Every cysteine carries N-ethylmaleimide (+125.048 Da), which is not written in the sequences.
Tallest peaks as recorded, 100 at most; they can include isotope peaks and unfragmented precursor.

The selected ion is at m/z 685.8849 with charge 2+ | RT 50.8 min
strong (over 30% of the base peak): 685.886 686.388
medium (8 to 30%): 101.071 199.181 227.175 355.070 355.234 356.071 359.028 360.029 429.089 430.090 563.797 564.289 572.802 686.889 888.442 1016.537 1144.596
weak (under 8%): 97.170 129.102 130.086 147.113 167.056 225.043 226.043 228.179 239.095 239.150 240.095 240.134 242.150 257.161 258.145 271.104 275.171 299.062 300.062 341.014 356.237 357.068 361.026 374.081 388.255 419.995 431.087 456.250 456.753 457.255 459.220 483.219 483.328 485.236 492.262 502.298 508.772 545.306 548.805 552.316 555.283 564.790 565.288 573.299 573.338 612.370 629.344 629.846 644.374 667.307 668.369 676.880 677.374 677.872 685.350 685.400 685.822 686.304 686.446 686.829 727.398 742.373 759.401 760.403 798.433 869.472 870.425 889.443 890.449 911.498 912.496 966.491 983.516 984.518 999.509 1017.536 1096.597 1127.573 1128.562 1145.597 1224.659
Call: LIQKEDAANLQK
Conf.: confident
Mods: none; Formula: C59H103N17O20; Calculated monoisotopic mass: 1369.7565 Da; Mass error: -0.9 ppm; Intensity explained: 68%; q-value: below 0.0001; From protein: Leucine-rich PPR motif-containing protein, mitochondrial (bsf, Q9VJ86); Position in protein: 868-879; Protein's organism: Drosophila melanogaster
Peak identities: {"685.89": "precursor++", "686.39": "precursor++ M+1", "199.18": "a2", "564.29": "y10-NH3++", "888.44": "y8", "1016.54": "y9", "563.80": "y10-H2O++", "101.07": "imm. Q", "686.89": "precursor++ M+2", "572.80": "y10++", "227.18": "b2", "355.23": "b3", "1144.60": "y10", "129.10": "y1-H2O", "275.17": "y2", "147.11": "y1", "629.34": "y11++", "677.37": "precursor-NH3++", "564.79": "y10-NH3++ M+1", "257.16": "y2-H2O", "759.40": "y7", "258.15": "y2-NH3", "644.37": "y6", "242.15": "internal IQ", "1127.57": "y10-NH3", "1017.54": "y9 M+1", "573.30": "y10++ M+1", "983.52": "b9", "388.26": "y3", "870.43": "y8-H2O", "1096.60": "b10", "502.30": "y4", "492.26": "b9++", "889.44": "y8 M+1", "508.77": "y9++", "676.88": "precursor-H2O++", "612.37": "b5", "677.87": "precursor-NH3++ M+1", "629.85": "y11++ M+1", "727.40": "b6", "1145.60": "y10 M+1", "130.09": "y1-NH3", "573.34": "y5", "760.40": "y7 M+1", "869.47": "b8", "1224.66": "b11", "548.81": "b10++", "999.51": "y9-NH3", "356.24": "b3 M+1", "966.49": "b9-NH3", "984.52": "b9 M+1", "483.33": "b4", "742.37": "y7-NH3", "890.45": "y8 M+2", "798.43": "b7", "565.29": "y10-NH3++ M+2", "228.18": "b2 M+1"}

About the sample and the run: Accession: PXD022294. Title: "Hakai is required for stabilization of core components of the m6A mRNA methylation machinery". The sample was taken from Drosophila melanogaster. Sample conditions: strain: S2R+; material: cells; genotype: control knockdown (lacZ dsRNA). Peptides were produced with trypsin as the protease. Data were collected with HCD fragmentation on Q Exactive Plus.